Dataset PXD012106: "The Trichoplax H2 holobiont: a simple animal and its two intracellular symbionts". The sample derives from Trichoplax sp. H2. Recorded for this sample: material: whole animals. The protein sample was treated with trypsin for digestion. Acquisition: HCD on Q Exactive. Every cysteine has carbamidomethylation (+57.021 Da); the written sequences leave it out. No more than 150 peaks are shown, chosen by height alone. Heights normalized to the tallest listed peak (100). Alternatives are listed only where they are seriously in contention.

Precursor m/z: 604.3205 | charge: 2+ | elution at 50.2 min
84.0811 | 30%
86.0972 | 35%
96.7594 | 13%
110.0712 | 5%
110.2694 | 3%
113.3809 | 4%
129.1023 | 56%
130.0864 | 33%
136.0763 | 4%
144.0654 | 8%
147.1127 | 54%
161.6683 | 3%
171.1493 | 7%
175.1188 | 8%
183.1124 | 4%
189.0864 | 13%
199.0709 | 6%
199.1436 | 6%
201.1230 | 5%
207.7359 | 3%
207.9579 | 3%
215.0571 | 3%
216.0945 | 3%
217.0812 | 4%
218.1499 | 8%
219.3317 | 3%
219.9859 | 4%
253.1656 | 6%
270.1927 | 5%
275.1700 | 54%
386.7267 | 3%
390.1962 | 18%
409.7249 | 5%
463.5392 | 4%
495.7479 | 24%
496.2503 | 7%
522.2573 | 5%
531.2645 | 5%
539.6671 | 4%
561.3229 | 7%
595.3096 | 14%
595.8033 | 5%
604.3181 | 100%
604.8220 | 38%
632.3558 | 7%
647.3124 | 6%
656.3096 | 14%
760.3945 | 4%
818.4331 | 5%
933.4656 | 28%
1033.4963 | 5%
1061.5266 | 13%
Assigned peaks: y_1 +K = 147.11, y_2 +A = 218.15, y_3 +G = 275.17, y_4 +D = 390.20, y_6 +AW = 647.31, b_2 +LR = 270.19, b_5 +GPH = 561.32, b_6 +A = 632.36, b_7 +W = 818.43, b_7^2 = 409.72, b_8 +D = 933.47, b_9^2 +G = 495.75, b_10 +A = 1061.53, b_10^2 = 531.26, y_1-H2O = 129.10, y_1-NH3 = 130.09, y_2-NH3 = 201.12, b_2-NH3 = 253.17, b_10-H2O^2 = 522.26, prec-H2O^2 = 595.31, prec-NH3^2 = 595.80, prec^2 = 604.32, immonium K-NH3 = 84.08, immonium L/I = 86.10, immonium H = 110.07, b_9^2+i = 496.25, prec^2+i = 604.82
Assignment: LRGPHAWDGAK (firm)
Chemical formula: C54H82N18O14; Calculated mass: 1206.6258 Da; Precursor error: +0.5 ppm; Bonds covered: 7 of 10; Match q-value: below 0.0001; Protein: Flavin-containing monooxygenase (TRIADDRAFT_50681, B3S5B7); Residues: 469-479; Observed mass: 1206.626 Da; Order not shown by the fragments: L1-R2, G3-H5